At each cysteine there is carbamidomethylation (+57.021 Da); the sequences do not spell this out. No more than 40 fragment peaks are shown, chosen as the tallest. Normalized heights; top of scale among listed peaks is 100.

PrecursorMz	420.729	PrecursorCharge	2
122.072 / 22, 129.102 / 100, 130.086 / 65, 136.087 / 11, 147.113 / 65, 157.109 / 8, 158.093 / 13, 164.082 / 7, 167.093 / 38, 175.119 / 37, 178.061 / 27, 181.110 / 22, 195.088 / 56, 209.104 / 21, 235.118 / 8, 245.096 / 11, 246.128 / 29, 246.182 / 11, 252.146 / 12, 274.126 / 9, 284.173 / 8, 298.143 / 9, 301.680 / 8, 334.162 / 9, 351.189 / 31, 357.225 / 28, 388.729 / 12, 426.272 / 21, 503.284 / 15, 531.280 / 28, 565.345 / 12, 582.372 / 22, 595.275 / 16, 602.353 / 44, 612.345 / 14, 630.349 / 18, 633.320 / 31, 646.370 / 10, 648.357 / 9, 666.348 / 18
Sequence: GHRPM(ox)VK (confident)
PTMs: oxidation on M5; Elemental formula: C35H61N13O9S; Monoisotopic mass: 839.4436 Da; Matched intensity: 55%; Bond coverage: 4 of 6; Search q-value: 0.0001; Species: Proteus mirabilis
Marked peaks:
129.102: y1-H2O
130.086: y1-NH3
147.113: y1
167.093: a2
195.088: b2
246.182: y2
298.143: b5^2
334.162: b3-NH3
351.189: b3
388.729: prec-CH4SO^2
426.272: y4-CH4SO
531.280: b5-CH4SO
582.372: y5-CH4SO
595.275: b5
630.349: b6-CH4SO
646.370: y5

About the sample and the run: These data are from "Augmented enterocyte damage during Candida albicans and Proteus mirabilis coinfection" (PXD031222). The study's record names Candida albicans and Proteus mirabilis HI4320. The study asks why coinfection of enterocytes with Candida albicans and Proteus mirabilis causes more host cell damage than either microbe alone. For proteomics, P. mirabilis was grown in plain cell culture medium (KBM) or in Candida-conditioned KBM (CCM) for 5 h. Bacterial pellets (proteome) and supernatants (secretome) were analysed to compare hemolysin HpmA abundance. Sample conditions: strain: HI4320; medium: KBM cell culture medium; treatment: none (unconditioned medium); time: 5 h. The protease used was trypsin. MS used: Q Exactive HF.